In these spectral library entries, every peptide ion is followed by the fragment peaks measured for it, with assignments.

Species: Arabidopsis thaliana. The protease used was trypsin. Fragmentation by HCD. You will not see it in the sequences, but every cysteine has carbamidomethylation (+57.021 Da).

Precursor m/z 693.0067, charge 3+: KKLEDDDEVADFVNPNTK
120.0811 87 imm F
129.1024 39 b2²⁺
147.1130 6 y1
185.0561 5
187.1070 5
204.1346 7
212.1031 23 internal-NP
216.0982 5 internal-NT
219.1492 21
230.1500 6 y2-H2O
231.0610 8 internal-DD
235.1075 24
245.0760 18 internal-ED
248.1604 15 y2
291.1096 6
295.1398 5 internal-PNT-H2O
313.1503 23 internal-PNT
334.1391 5 internal-ADF
345.1782 6 y3-NH3
362.2042 7 y3
422.7052 5 b7²⁺
441.2453 8 y4-H2O
442.2326 16 y4-NH3
449.7308 6
459.2563 100 y4
487.7269 6
514.2502 6
514.7516 6
522.7629 14
537.2716 6
556.2797 15
573.2991 51 y5
586.2380 7
588.2371 16
595.2204 18
601.2234 13
602.2060 15
604.2213 31
606.2160 5
607.7106 6
610.2204 33
616.2293 18
616.7214 22
619.2286 42
622.2200 29
625.2299 44
630.7309 5
631.2448 7
634.2337 45
639.2284 7
640.2380 31
647.2468 6
649.2355 25
656.2507 19
662.2530 8
671.2565 6
672.3676 23 y6
819.4394 16 y7
844.4072 6 b7
915.4661 13
916.4379 6
934.4606 15 y8
973.4545 22 b8
1005.5007 5 y9
Reliability: very high, 99%

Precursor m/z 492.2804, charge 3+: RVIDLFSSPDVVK
112.0874 2 imm R-NH3
120.0811 98 b2-NH3²⁺
129.1024 6 y1-H2O
130.0865 5 y1-NH3
147.0765 2 internal-SS-CO
147.1129 8 y1
157.1088 2
175.0714 2 internal-SS
185.0920 3 internal-SP
187.1081 2
187.1443 3
207.1134 2
211.1557 6
213.0870 25 internal-PD
217.0974 2
230.1142 2
239.1496 3 b2-NH3
244.1655 1
246.1811 8 y2
256.1763 4 b2
279.1693 9 y5²⁺
282.1083 3 internal-SPD-H2O
284.1600 4
300.1185 5 internal-SPD
312.1552 18 internal-PDV
341.2645 4 a3
345.2491 6 y3
351.1292 2
369.1424 1
369.2604 6 b3
371.1922 2
381.1775 2
383.2284 4
386.2874 3
387.1525 2 internal-SSPD
399.1876 3 internal-SPDV
411.2244 4 internal-PDVV
412.3029 8
450.1989 2
451.1805 1
460.2784 3 y4
466.2775 1 b4-H2O
467.2621 7 b4-NH3
468.2087 2
484.2878 100 b4
486.2177 3
557.3294 14 y5
569.3763 4 a5
597.3716 36 b5
644.3615 5 y6
716.4427 4 a6
731.3932 12 y7
741.3729 2
744.4380 3 b6
813.4623 1 b7-H2O
814.4663 2
Reliability: very high, 99%

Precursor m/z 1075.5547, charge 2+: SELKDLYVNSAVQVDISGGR
126.0549 4
129.0933 5
129.1024 100
129.1119 3 imm R
136.0757 16 imm Y
154.0495 6
158.0926 6 y1-NH3
175.1190 7 y1
189.0868 18 a2
197.1647 4
199.0714 3 b2-H2O
199.1082 5
201.1224 5 internal-IS
215.1149 4 y2-NH3
217.0821 57 b2
226.1188 14
229.1185 3 internal-DL
235.1441 4
242.1864 26 internal-LK
244.1296 8 internal-KD
247.1436 5
248.1616 3
283.1041 4
289.1615 8 y3
330.1660 8 b3
339.2026 7
355.1599 4
357.2126 25 internal-LKD
359.1685 9 y4-NH3
376.1945 24 y4
385.2072 4
392.1806 6 internal-DLY
405.7328 4
458.2648 6 b4
489.2762 74 y5
520.2756 6 internal-KDLY
537.2642 4
548.2783 6
555.2786 14 b5-H2O
573.2882 35 b5
604.3030 28 y6
619.3435 6
668.3612 4 b6-H2O
686.1074 4
686.3748 13 b6
703.3729 16 y7
774.3449 16
831.4335 19 y8
930.5004 16 y9
970.2331 5
971.8270 6
980.3270 37
990.4200 16
1001.5366 5 y10
1044.3735 37
1066.5270 5
1088.5771 19 y11
1098.3439 7
1185.5659 5
1202.6064 35 y12
1301.6858 38 y13
1464.7471 21 y14
1465.7371 28
1692.8807 8
Reliability: very high, 99%

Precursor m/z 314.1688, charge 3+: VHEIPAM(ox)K
110.0715 22 imm H
129.0663 2
129.1025 24 y1-H2O
129.1099 2
130.0865 8 y1-NH3
137.4258 2
138.0551 24
138.0640 2
141.1023 6
147.1129 20 y1
155.0819 3
164.1182 3
166.0616 21
169.0972 17
170.2177 3
175.1198 8
190.4465 3
197.1293 3
197.9075 3
199.6240 15 y4-CH4SO²⁺
202.0538 5
209.1396 7 a2
212.1396 6
217.1308 5
220.0887 3
220.1086 18
225.0428 80
226.0432 57
226.1369 16
227.0213 4
227.0415 16
229.4312 3
230.1502 21 y2-CH4SO
231.6230 8 y4²⁺
237.1349 89 b2
239.1161 3
239.2856 3
239.3411 3
249.0983 5
252.1346 4
267.1093 15
294.1493 20 y2
301.1862 30 y3-CH4SO
312.1791 5
316.1354 4 internal-PAM(ox)
316.1762 6
348.1682 14 b3-H2O
352.1990 26
362.1806 5
365.1860 30 y3
366.1776 100 b3
383.2046 16
398.2419 23 y4-CH4SO
403.0613 3
411.2456 6
462.2415 16 y4
479.2641 5 b4
741.9017 4
Reliability: very high, 99%